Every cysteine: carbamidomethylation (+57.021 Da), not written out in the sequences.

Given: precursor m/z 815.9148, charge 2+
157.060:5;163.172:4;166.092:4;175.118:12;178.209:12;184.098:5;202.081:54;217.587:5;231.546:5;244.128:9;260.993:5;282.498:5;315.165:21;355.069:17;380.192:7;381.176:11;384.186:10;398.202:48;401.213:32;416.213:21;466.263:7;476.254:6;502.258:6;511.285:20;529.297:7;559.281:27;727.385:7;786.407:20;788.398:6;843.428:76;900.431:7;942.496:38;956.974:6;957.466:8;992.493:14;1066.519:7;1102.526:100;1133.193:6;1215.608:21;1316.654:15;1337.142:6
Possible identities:
1. SNITICVGGGIGTPER	99%
Elemental formula: C67H115N21O24S | Theoretical neutral mass: 1629.8145 Da | Error: +0.4 ppm | Bond coverage: 11 of 15 | Protein: Fatty acid synthase (MSMEI_4637, I7GCU8) | Residues: 605-620 | Neutral mass: 1629.815 Da | Order not shown by the fragments: S1-N2, G9-I11, P14-E15
Fragment ions:
- 175.118: y1
- 401.213: y3
- 502.258: y4
- 559.281: y5
- 786.407: y8
- 843.428: y9
- 942.496: y10
- 1102.526: y11
- 1215.608: y12
- 1316.654: y13
- 202.081: b2
- 315.165: b3
- 416.213: b4
- 529.297: b5
- 788.398: b7
- 384.186: y3-17
- 398.202: b4-18
- 511.285: b5-18

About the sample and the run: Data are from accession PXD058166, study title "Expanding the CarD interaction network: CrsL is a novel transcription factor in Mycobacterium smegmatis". The sample originates from Mycolicibacterium smegmatis. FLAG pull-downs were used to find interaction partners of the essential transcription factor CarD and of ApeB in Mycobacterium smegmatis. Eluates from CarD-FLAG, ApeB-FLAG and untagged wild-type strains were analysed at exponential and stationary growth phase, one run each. Sample conditions: material: cells; genotype: ApeB-FLAG; treatment: anhydrotetracycline induction; dose: 10 ng/mL anhydrotetracycline; time: exponential phase (6 h); medium: Middlebrook 7H9 with 0.2% glycerol and 0.05% Tween 80; extract: anti-FLAG immunoprecipitation eluate. The protease here was trypsin. Fragmentation: HCD; instrument: Orbitrap Fusion Lumos.